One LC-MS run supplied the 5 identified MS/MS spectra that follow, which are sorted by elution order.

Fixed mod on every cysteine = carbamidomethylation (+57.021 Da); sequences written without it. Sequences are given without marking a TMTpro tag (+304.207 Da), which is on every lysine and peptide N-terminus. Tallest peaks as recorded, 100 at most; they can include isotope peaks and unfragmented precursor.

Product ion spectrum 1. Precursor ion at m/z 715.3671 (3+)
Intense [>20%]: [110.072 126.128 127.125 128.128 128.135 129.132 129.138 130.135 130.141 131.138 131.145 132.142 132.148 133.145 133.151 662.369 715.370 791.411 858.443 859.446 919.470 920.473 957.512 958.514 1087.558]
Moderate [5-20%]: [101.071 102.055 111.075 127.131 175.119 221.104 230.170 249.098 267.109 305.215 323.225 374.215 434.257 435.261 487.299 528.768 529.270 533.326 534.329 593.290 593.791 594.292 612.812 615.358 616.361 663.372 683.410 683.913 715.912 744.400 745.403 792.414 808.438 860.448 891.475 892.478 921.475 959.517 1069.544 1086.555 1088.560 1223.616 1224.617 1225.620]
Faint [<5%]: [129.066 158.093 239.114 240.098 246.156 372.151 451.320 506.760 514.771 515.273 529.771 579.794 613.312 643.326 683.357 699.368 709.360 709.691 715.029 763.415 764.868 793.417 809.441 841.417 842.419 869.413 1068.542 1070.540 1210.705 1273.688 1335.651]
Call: EVEEQHEVNEQLQAR with an M+2 precursor - 0.99
Matched peaks:
- 110.072: H immonium
- 130.135: reporter
- 129.138: reporter
- 129.132: reporter
- 130.141: reporter
- 133.145: reporter
- 132.148: reporter
- 128.135: reporter
- 128.128: reporter
- 919.470: b5
- 958.514: y8+i
- 127.125: reporter
- 131.145: reporter
- 1087.558: y9+i
- 920.473: b5+i
- 126.128: reporter
- 133.151: reporter
- 957.512: y8
- 132.142: reporter
- 662.369: b3
- 791.411: b4
- 859.446: y7+i
- 131.138: reporter
- 858.443: y7
- 1086.555: y9
- 434.257: b1
- 533.326: b2
- 175.119: y1
- 593.791: b7^2+i
- 792.414: b4+i
- 663.372: b3+i
- 1088.560: y9+2i
- 102.055: E immonium
- 1224.617: y10+i
- 529.270: b6^2+i
- 959.517: y8+2i
- 101.071: Q immonium
- 615.358: y5
- 593.290: b7^2
- 528.768: b6^2
- 921.475: b5+2i
- 267.109: internal HE
- 111.075: H immonium+i
- 594.292: b7^2+2i
- 305.215: intact tag
- 860.448: y7+2i
- 744.400: y6
- 435.261: b1+i
- 249.098: internal HE-H2O
- 1225.620: y10+2i
- 127.131: reporter
- 616.361: y5+i
- 1223.616: y10
- 745.403: y6+i
- 487.299: y4
- 534.329: b2+i
- 1069.544: y9-H2O+i
- 374.215: y3
- 891.475: a5
- 892.478: a5+i
- 246.156: y2
- 763.415: a4
- 793.417: b4+2i
- 529.771: b6^2+2i
- 158.093: y1-NH3
- 1068.542: y9-H2O
- 239.114: internal HE-CO
- 1070.540: y9-H2O+2i
- 841.417: y7-NH3
- 842.419: y7-NH3+i
- 372.151: internal NEQ

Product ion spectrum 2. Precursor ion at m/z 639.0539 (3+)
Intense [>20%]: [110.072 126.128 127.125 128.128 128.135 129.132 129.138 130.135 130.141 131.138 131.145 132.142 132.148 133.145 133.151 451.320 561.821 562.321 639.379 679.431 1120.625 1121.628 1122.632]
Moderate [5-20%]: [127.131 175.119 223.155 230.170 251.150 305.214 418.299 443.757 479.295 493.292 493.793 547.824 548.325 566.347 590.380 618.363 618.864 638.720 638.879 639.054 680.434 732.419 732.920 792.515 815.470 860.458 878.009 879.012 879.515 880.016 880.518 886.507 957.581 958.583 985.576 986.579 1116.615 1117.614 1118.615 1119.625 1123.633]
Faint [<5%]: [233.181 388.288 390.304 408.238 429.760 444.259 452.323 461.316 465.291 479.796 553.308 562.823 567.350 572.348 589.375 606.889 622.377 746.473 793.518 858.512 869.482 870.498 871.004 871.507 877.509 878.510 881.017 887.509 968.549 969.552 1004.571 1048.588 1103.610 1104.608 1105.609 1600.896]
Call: RQPEAVHLLDK with an M+1 precursor - 0.99
Matched peaks:
- 130.135: reporter
- 130.141: reporter
- 129.132: reporter
- 129.138: reporter
- 133.145: reporter
- 128.135: reporter
- 128.128: reporter
- 132.148: reporter
- 110.072: H immonium
- 127.125: reporter
- 126.128: reporter
- 131.145: reporter
- 132.142: reporter
- 131.138: reporter
- 561.821: b7^2
- 133.151: reporter
- 1122.632: b7
- 562.321: b7^2+i
- 679.431: y3
- 451.320: y1
- 566.347: y2
- 957.581: precursor^2
- 985.576: b6
- 639.054: precursor^3+i
- 792.515: y4
- 493.292: b6^2
- 1123.633: b7+i
- 618.363: b8^2
- 986.579: b6+i
- 443.757: b5^2
- 305.214: intact tag
- 618.864: b8^2+i
- 886.507: b5
- 680.434: y3+i
- 638.720: precursor^3
- 732.920: b10^2+i
- 590.380: b2+i
- 815.470: b4
- 251.150: internal HL
- 493.793: b6^2+i
- 732.419: b10^2
- 127.131: reporter
- 223.155: internal HL-CO
- 408.238: b4^2
- 968.549: b6-NH3
- 793.518: y4+i
- 869.482: b5-NH3
- 572.348: b2-NH3
- 461.316: b1
- 562.823: b7^2+2i
- 567.350: y2+i
- 452.323: y1+i
- 589.375: b2
- 444.259: b5^2+i
- 1105.609: b7-NH3
- 887.509: b5+i
- 553.308: b7-NH3^2
- 969.552: b6-NH3+i
- 858.512: a5
- 465.291: y5^2

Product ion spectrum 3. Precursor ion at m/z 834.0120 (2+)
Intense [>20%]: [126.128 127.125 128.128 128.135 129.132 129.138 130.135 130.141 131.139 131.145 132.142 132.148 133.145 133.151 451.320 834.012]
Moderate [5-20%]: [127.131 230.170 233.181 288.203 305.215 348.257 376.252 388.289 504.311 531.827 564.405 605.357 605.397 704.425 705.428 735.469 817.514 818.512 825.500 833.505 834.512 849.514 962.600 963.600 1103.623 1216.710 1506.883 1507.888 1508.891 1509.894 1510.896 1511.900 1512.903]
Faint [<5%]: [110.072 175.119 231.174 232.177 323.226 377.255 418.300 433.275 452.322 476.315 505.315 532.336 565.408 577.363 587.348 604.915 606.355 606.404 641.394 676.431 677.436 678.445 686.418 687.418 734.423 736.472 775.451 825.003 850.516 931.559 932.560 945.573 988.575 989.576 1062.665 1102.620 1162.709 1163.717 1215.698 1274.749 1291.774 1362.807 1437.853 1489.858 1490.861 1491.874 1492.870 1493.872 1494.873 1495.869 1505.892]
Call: AQTVLNGNLK with an M+1 precursor - 0.99
Matched peaks:
- 130.135: reporter
- 130.141: reporter
- 131.145: reporter
- 132.142: reporter
- 129.132: reporter
- 127.125: reporter
- 126.128: reporter
- 129.138: reporter
- 133.145: reporter
- 131.139: reporter
- 128.128: reporter
- 128.135: reporter
- 132.148: reporter
- 133.151: reporter
- 451.320: y1
- 376.252: b1
- 704.425: b4
- 305.215: intact tag
- 605.357: b3
- 504.311: b2
- 735.469: y4
- 817.514: b5
- 127.131: reporter
- 705.428: b4+i
- 849.514: y5
- 818.512: b5+i
- 963.600: y6+i
- 564.405: y2
- 962.600: y6
- 348.257: a1
- 1103.623: b8+i
- 825.500: precursor-NH3^2+i
- 1216.710: b9+i
- 686.418: b4-H2O
- 850.516: y5+i
- 932.560: b6+i
- 676.431: a4
- 452.322: y1+i
- 606.355: b3+i
- 736.472: y4+i
- 1102.620: b8
- 377.255: b1+i
- 931.559: b6
- 825.003: precursor-NH3^2
- 678.445: y3
- 476.315: a2
- 587.348: b3-H2O
- 989.576: b7+i
- 577.363: a3
- 988.575: b7
- 505.315: b2+i
- 565.408: y2+i
- 677.436: a4+i
- 1162.709: y8
- 1215.698: b9
- 1163.717: y8+i
- 945.573: y6-NH3
- 687.418: b4-H2O+i

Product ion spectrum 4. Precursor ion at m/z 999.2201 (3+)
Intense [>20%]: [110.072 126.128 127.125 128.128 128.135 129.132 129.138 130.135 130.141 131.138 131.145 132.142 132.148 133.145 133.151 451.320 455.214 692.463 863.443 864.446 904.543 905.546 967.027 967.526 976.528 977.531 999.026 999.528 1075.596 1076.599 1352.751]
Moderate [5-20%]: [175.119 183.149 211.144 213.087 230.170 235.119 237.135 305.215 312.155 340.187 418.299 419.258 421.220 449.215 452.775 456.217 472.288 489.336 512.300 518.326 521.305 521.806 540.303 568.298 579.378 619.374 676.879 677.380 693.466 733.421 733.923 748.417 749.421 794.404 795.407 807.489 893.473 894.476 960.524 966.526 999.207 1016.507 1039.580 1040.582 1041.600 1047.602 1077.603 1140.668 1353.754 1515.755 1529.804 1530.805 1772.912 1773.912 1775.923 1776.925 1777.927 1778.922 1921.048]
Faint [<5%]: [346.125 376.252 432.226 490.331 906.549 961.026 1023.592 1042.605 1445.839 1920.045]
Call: NVTEDLVPIEDIPDVHPDLQK with an M+1 precursor - 0.99
Matched peaks:
- 904.543: y5
- 1075.596: b7
- 863.443: b5
- 976.528: b6
- 130.135: reporter
- 129.138: reporter
- 455.214: internal PIED
- 130.141: reporter
- 129.132: reporter
- 1076.599: b7+i
- 133.145: reporter
- 128.135: reporter
- 132.148: reporter
- 905.546: y5+i
- 128.128: reporter
- 110.072: H immonium
- 131.145: reporter
- 127.125: reporter
- 126.128: reporter
- 132.142: reporter
- 131.138: reporter
- 977.531: b6+i
- 133.151: reporter
- 451.320: y1
- 864.446: b5+i
- 692.463: y3
- 1352.751: y9
- 518.326: b2
- 676.879: y9^2
- 419.258: b1
- 449.215: internal PDVH
- 1353.754: y9+i
- 213.087: internal PD
- 183.149: internal PI-CO
- 748.417: b4
- 211.144: internal PI
- 619.374: b3
- 677.380: y9^2+i
- 1041.600: y6
- 305.215: intact tag
- 568.298: internal PIEDI
- 579.378: y2
- 456.217: internal PIED+i
- 807.489: y4
- 521.305: y6^2
- 340.187: internal PIE
- 237.135: internal VH
- 512.300: y6-H2O^2
- 1077.603: b7+2i
- 312.155: internal PDV
- 452.775: y5^2
- 1047.602: a7
- 733.421: y10^2
- 1529.804: b11
- 1140.668: y7
- 1530.805: b11+i
- 960.524: y14^2
- 1921.048: y14+i
- 693.466: y3+i
- 733.923: y10^2+i
- 521.806: y6^2+i
- 749.421: b4+i
- 235.119: internal HP
- 961.026: y14^2+i
- 490.331: a2
- 346.125: internal TED
- 1023.592: y6-H2O
- 1920.045: y14
- 906.549: y5+2i
- 1042.605: y6+i

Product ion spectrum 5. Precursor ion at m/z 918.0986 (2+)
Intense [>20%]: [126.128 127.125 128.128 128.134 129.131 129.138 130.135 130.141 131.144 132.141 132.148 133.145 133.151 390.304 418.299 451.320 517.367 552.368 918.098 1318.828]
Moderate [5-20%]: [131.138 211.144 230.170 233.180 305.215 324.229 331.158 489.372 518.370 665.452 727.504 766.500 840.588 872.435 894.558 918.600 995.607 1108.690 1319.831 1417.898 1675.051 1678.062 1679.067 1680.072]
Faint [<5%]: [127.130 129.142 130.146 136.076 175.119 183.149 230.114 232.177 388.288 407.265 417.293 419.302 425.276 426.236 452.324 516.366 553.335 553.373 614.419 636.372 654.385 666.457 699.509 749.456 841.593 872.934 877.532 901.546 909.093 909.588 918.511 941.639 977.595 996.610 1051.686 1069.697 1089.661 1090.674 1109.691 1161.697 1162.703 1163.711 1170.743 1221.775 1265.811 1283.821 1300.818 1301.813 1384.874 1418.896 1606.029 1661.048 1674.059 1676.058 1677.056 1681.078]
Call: LVPILTQTLTK - 0.99
Matched peaks:
- 517.367: b2
- 418.299: b1
- 130.135: reporter
- 130.141: reporter
- 133.145: reporter
- 132.148: reporter
- 1318.828: y9
- 128.128: reporter
- 129.138: reporter
- 129.131: reporter
- 132.141: reporter
- 128.134: reporter
- 133.151: reporter
- 131.144: reporter
- 918.098: precursor^2
- 127.125: reporter
- 451.320: y1
- 552.368: y2
- 126.128: reporter
- 390.304: a1
- 131.138: reporter
- 305.215: intact tag
- 727.504: b4
- 995.607: y6
- 766.500: y4
- 665.452: y3
- 489.372: a2
- 1108.690: y7
- 1319.831: y9+i
- 840.588: b5
- 894.558: y5
- 918.600: precursor^2+i
- 518.370: b2+i
- 1417.898: y10
- 211.144: internal PI
- 324.229: internal PIL
- 419.302: b1+i
- 941.639: b6
- 1300.818: y9-H2O
- 699.509: a4
- 183.149: internal PI-CO
- 877.532: y5-NH3
- 1170.743: b8
- 1069.697: b7
- 553.335: internal PILTQ
- 996.610: y6+i
- 1283.821: b9
- 654.385: internal PILTQT
- 614.419: b3
- 425.276: internal PILT
- 977.595: y6-H2O
- 1109.691: y7+i
- 909.093: precursor-H2O^2
- 230.114: internal TQ
- 1265.811: b9-H2O
- 553.373: y2+i
- 452.324: y1+i
- 1418.896: y10+i
- 1221.775: y8
- 1384.874: b10
- 1301.813: y9-H2O+i
- 130.146: reporter
- 841.593: b5+i
- 909.588: precursor-H2O^2+i
- 127.130: reporter
- 129.142: reporter
- 1051.686: b7-H2O
- 666.457: y3+i

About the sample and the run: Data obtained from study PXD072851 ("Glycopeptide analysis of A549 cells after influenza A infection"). Cells lysed in strong lysis buffer, trypsin digestion, TMT labelling, glycopeptide enrichment with phenylboronic acid beads (glyco proteome), off-line pre-fractionation, nano-LC-MS/MS on Orbitrap (Q Exactive Plus / Exploris 480). Recorded for this sample: organism: Homo sapiens; influenza A virus; strain: A549; material: cells; fraction: F14. Proteins were proteolysed with trypsin. The method of fragmentation was HCD.